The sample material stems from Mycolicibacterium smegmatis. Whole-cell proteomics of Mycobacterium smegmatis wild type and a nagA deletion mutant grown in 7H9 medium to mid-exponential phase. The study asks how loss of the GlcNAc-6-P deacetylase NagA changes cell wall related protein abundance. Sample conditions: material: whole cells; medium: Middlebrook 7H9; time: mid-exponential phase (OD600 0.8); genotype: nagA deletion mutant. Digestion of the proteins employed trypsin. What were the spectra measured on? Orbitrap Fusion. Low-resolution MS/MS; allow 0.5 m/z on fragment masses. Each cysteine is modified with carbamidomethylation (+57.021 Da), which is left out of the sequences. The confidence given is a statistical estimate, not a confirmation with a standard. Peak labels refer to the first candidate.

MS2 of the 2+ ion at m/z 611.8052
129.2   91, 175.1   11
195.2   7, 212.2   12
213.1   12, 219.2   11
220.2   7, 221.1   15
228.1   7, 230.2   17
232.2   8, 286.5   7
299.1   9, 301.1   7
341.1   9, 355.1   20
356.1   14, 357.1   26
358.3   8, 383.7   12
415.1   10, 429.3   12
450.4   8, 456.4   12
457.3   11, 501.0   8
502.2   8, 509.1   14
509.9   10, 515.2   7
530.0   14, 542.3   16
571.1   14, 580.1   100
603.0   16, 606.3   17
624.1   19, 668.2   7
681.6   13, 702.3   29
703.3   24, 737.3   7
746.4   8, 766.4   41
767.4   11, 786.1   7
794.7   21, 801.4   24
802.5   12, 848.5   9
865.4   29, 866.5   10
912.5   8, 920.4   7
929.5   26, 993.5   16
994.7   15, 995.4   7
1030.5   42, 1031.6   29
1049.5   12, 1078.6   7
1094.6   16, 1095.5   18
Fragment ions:
- 1030.5: b10-H2O
- 766.4: y7
- 865.4: y8
- 1031.6: b10-H2O iso1
- 606.3: y6
- 230.2: b2
- 993.5: y9
- 603.0: parent-H2O++
- 1094.6: y10
- 383.7: y7++
- 212.2: b2-H2O
- 429.3: a4
- 175.1: y1
- 457.3: b4
- 767.4: y7 iso1
- 866.5: y8 iso1
- 341.1: b3-NH3
- 358.3: b3
- 232.2: y2
- 450.4: y4
- 920.4: b8
First choice: KTQVCGVM[Oxidation]AGR (prob. 0.99)
Mods: oxidation on M8
Molecular formula: C48H87N17O16S2
Precursor error: +0.0 ppm
Share of listed intensity explained: 32%
Bond coverage: 9 of 10
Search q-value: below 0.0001
Protein: L-lysine-epsilon aminotransferase (lat, I7FH82)
Neutral mass: 1221.596 Da